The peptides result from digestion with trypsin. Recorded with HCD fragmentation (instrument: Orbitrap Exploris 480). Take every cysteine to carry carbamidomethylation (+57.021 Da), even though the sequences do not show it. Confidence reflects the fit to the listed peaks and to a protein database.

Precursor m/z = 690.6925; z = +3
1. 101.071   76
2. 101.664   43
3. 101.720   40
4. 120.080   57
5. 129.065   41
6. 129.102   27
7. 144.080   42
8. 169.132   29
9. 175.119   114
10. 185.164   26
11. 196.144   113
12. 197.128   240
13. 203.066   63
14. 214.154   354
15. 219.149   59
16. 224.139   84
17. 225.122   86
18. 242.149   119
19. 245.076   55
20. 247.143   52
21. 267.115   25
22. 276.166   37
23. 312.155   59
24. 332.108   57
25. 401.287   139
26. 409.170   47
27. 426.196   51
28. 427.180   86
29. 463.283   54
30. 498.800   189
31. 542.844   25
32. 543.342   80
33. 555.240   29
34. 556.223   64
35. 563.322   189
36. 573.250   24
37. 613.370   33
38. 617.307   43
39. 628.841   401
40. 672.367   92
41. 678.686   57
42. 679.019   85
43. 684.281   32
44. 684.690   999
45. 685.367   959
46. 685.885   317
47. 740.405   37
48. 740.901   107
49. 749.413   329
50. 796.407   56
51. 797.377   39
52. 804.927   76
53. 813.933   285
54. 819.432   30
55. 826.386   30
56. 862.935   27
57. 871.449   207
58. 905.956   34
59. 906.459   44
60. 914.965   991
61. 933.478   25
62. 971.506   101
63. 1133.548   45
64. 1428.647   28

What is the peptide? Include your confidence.
* QLSDEQLMEAGVRPDLIR | 0.99

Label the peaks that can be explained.
684.690 [prec-H2O^3+]; 914.965 [y16^2+]; 628.841 [y11^2+]; 214.154 [a2]; 749.413 [y13^2+]; 813.933 [y14^2+]; 871.449 [y15^2+]; 498.800 [y9^2+]; 563.322 [y10^2+]; 401.287 [y3]; 242.149 [b2]; 175.119 [y1]; 740.901 [y13-NH3^2+]; 971.506 [y17^2+]; 225.122 [b2-NH3]; 427.180 [b4-NH3]; 224.139 [b2-H2O]; 804.927 [y14-H2O^2+]; 101.071 [a1]; 556.223 [b5-NH3]; 203.066 [internal-SD]; 312.155 [b3-NH3]; 332.108 [internal-SDE]; 245.076 [internal-DE]; 463.283 [y8^2+]; 426.196 [b4-H2O]; 906.459 [y16-H2O^2+ isotope]; 129.065 [internal-AG]; 740.405 [y13-H2O^2+]; 905.956 [y16-H2O^2+]; 613.370 [y5]; 684.281 [b6-NH3]; 826.386 [b15-H2O^2+]; 555.240 [b5-H2O]; 862.935 [y15-NH3^2+]; 573.250 [b5]

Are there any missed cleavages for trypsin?
No missed cleavages.

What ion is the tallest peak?
The peak at m/z 684.690 comes from prec-H2O^3+, that is, the whole peptide after loss of water.